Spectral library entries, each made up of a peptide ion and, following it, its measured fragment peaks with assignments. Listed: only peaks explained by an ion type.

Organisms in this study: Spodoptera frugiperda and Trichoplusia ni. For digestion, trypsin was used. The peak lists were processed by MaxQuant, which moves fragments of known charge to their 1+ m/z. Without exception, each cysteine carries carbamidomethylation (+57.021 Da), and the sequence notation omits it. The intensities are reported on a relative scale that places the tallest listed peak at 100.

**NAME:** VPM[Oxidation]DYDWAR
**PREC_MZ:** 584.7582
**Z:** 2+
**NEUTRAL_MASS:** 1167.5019
# mz	Intensity	assignment
908.390	100	y7-CH4SO
825.353	92	y6
1069.441	85	y8
1005.444	83	y8-CH4SO
432.236	67	y3
710.326	54	y5
175.119	45	y1
972.387	39	y7
136.076	36	Y immonium
245.096	22	PM[Oxidation] internal
547.263	21	y4
169.134	18	a2
360.123	14	PM[Oxidation]D internal
246.156	11	y2
197.129	10	b2
158.093	9	y1-NH3
159.092	9	W immonium
638.212	8	PM[Oxidation]DYD internal
415.210	5	y3-NH3
//
Probability: 0.99